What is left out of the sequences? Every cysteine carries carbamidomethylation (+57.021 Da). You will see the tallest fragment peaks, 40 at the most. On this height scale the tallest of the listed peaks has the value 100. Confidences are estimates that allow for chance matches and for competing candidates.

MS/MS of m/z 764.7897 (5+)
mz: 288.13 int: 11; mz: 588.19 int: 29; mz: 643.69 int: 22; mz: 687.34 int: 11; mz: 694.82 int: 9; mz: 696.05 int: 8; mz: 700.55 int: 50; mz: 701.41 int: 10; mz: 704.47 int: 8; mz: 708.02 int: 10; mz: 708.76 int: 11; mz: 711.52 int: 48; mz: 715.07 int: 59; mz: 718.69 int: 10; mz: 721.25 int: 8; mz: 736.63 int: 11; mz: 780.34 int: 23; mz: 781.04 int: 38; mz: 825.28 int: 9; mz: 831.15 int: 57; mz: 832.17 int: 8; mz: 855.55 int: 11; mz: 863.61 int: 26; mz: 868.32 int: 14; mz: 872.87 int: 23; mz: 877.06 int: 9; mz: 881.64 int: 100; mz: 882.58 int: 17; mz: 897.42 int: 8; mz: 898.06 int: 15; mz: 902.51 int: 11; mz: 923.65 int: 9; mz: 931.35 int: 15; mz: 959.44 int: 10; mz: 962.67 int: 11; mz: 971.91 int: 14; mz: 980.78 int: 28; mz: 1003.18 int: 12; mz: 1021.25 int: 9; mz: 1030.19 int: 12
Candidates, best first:
* LTTPTYGDLNHLVSATMSGVTTCLRFPGQLNADLR - 90%
Formula: C165H267N47O53S2
Mass error: +1.0 ppm
Bond coverage: 10 of 34
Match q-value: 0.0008
Observed mass: 3818.912 Da
Order not shown by the fragments: L1-L9, N10-M17, T22-C23, L24-R25, F26-L30, N31-D33, L34-R35
Peaks accounted for:
- 288.13: y(2)+
- 588.19: y(5)+
- 700.55: y(12)++
- 831.15: y(14)++
- 881.64: y(15)++
- 959.44: y(17)++
- 1003.18: y(18)++
- 962.67: b(9)+
- 980.78: b(19)++
- 1030.19: b(20)++
- 897.42: b(25)+++
- 704.47: b(13)-H2O++
- 1021.25: b(20)-H2O++

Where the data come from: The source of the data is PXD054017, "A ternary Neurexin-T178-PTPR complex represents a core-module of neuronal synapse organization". The study covers Mus musculus and Rattus norvegicus. Sample details: material: brain membrane fraction; treatment: affinity purification with anti-GBRA1; method: Orbitrap Elite, CID top10. Proteins were digested with trypsin. Fragment masses are of low resolution, good to about 0.5 m/z.